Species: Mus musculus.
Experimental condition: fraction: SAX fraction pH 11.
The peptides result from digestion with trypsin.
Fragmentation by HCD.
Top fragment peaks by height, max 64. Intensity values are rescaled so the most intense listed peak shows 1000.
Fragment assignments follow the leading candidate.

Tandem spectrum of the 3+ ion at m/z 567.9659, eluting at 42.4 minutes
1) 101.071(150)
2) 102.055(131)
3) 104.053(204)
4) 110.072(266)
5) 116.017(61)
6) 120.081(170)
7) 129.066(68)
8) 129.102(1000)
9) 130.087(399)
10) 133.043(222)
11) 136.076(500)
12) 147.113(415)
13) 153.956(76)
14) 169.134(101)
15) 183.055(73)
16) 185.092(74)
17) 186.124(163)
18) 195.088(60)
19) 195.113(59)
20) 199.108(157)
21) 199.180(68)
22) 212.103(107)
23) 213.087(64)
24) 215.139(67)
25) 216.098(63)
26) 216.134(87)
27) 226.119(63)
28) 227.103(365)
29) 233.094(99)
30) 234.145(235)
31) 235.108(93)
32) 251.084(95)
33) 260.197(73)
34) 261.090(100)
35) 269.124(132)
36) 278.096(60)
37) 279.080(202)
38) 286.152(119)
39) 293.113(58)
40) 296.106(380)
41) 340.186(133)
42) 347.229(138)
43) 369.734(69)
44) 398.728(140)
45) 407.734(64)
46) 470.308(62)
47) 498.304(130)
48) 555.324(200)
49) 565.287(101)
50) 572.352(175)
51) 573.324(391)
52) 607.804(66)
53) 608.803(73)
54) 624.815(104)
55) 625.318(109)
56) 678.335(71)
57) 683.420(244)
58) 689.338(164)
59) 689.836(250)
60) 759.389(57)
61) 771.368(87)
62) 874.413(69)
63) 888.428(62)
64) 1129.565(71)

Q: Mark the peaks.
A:
m/z 102.055: a1
m/z 104.053: M immonium
m/z 129.102: y1-H2O
m/z 130.087: y1-NH3
m/z 147.113: y1
m/z 216.134: y2-H2O
m/z 234.145: y2
m/z 269.124: b2-NH3
m/z 286.152: b2
m/z 340.186: int. PEL
m/z 347.229: y3
m/z 398.728: b7-H2O²⁺
m/z 407.734: b7²⁺
m/z 470.308: a4
m/z 498.304: b4
m/z 555.324: b5
m/z 565.287: b10²⁺
m/z 573.324: y5
m/z 678.335: b12²⁺
m/z 683.420: b6
m/z 759.389: y7
m/z 888.428: y8
m/z 1129.565: b10

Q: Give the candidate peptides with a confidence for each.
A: ERIVGKMEADPELSK
Chance of being right: 0.99